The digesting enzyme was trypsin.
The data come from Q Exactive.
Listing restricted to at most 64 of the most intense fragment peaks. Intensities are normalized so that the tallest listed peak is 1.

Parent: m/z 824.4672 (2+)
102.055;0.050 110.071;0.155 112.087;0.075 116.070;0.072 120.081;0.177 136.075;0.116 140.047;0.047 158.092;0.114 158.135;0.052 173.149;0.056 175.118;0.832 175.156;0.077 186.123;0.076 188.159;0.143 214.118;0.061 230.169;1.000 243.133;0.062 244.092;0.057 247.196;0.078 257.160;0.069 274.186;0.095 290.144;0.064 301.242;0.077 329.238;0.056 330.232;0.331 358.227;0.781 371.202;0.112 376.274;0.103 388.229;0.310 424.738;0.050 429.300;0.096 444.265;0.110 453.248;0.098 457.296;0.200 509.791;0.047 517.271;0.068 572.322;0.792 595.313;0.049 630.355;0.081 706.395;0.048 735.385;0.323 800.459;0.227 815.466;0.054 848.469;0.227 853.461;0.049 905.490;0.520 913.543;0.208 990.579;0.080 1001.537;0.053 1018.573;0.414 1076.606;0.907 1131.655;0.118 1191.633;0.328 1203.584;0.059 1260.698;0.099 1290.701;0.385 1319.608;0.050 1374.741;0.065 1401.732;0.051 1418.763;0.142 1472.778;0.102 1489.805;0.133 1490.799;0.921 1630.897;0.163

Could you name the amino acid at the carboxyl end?
Arginine, symbol R.

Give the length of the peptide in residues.
Residues: 12.

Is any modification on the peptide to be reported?
Yes. Modification(s): a TMT 6/10/11-plex tag on the N-terminus.

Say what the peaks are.
175.118 = y1; 274.186 = y2; 388.229 = y3; 517.271 = y4; 630.355 = y5; 800.459 = y7; 913.543 = y8; 1076.606 = y9; 1191.633 = y10; 1290.701 = y11; 358.227 = b1; 457.296 = b2; 572.322 = b3; 735.385 = b4; 848.469 = b5; 905.490 = b6; 1018.573 = b7; 1131.655 = b8; 1260.698 = b9; 1374.741 = b10; 158.092 = y1-NH3; 257.160 = y2-NH3; 371.202 = y3-NH3; 1001.537 = b7-NH3; 330.232 = a1; 429.300 = a2; 990.579 = a7; 815.466 = parent-H2O 2+; 186.123 = internal NV-CO; 214.118 = internal NV; 243.133 = internal LE; 244.092 = internal EN; 102.055 = immonium E; 112.087 = immonium R-NH3; 136.075 = immonium Y; 230.169 = intact tag

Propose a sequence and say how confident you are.
[TMT6plex]-QVDYLGLLENVR, probability 0.99

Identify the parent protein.
Uncharacterized protein (NEMVEDRAFT_v1g91061, A7RRW9), residues 612 to 623.

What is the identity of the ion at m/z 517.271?
The peak at m/z 517.271 is assigned to y4, which represents the last 4 residues (ENVR), charge 1+.